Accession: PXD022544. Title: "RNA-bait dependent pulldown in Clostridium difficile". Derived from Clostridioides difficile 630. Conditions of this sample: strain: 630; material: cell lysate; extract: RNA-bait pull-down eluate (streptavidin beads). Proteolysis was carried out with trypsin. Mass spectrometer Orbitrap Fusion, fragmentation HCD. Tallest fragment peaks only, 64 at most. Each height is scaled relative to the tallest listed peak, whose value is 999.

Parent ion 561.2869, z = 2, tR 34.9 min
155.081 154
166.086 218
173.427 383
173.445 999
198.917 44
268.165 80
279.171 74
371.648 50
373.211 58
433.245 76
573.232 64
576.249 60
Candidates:
1) VTGGM(+15.99)NIPGLF, fairly high, 90%
Modifications: oxidation on M5 | Formula: C50H80N12O15S | Mass error: +0.5 ppm | Explained intensity: 19% | Bonds covered: 4 of 10 | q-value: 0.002 | Residues the ladder does not order: V1-N6, P8-G9
Fragment ions: y1 (166.086); y4 (433.245); y2 (279.171); b6 (576.249)